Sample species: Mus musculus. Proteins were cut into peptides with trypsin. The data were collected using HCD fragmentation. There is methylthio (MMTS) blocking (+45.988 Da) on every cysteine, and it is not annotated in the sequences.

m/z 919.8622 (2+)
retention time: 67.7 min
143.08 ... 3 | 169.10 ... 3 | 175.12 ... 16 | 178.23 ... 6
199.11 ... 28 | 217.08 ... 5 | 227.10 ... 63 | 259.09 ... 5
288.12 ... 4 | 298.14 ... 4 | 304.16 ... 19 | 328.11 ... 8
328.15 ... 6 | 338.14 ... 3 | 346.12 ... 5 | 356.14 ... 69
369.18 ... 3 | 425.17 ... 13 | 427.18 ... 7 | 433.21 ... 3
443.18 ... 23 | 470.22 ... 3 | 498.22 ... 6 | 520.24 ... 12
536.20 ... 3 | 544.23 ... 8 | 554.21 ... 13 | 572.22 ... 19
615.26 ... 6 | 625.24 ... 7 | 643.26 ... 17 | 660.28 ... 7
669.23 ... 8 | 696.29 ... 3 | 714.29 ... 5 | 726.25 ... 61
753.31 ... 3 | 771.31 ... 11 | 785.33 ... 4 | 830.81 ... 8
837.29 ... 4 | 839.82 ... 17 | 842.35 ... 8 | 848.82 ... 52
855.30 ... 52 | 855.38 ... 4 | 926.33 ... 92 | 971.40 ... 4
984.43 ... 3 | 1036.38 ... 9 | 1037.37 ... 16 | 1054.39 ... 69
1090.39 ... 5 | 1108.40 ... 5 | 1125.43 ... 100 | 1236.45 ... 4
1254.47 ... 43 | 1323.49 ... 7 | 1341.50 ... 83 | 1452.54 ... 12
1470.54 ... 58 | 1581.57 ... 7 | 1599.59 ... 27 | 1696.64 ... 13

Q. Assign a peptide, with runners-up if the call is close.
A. AAPEESEAQAEGCSEER [0.99]

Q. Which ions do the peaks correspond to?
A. 175.12 [y1+]; 304.16 [y2+]; 433.21 [y3+]; 520.24 [y4+]; 669.23 [y5+]; 726.25 [y6+]; 855.30 [y7+]; 926.33 [y8+]; 1054.39 [y9+]; 1125.43 [y10+]; 1254.47 [y11+]; 1341.50 [y12+]; 1470.54 [y13+]; 1599.59 [y14+]; 1696.64 [y15+]; 848.82 [y15++]; 143.08 [b2+]; 369.18 [b4+]; 498.22 [b5+]; 714.29 [b7+]; 785.33 [b8+]; 984.43 [b10+]; 837.29 [y7-H2O+]; 1036.38 [y9-H2O+]; 1037.37 [y9-NH3+]; 1108.40 [y10-NH3+]; 554.21 [y10-H2O++]; 1236.45 [y11-H2O+]; 1323.49 [y12-H2O+]; 1452.54 [y13-H2O+]; 1581.57 [y14-H2O+]; 839.82 [y15-H2O++]; 696.29 [b7-H2O+]; 470.22 [a5+]; 169.10 [int(AP)]; 199.11 [int(PE-CO)]; 217.08 [int(ES)]; 227.10 [int(PE)]; 259.09 [int(EE)]; 288.12 [int(SEA)]; 298.14 [int(APE)]; 328.11 [int(EES-H2O)]; 338.14 [int(PEE-H2O)]; 346.12 [int(EES)]; 356.14 [int(PEE)]; 427.18 [int(APEE)]; 443.18 [int(PEES)]; 572.22 [int(PEESE)]; 643.26 [int(PEESEA)]

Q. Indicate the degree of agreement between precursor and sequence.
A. Against the calculated m/z of 919.8620, the error is +0.2 ppm.

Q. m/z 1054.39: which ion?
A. m/z 1054.39 is labelled y9+, which refers to the last 9 residues (QAEGCSEER), charge 1+.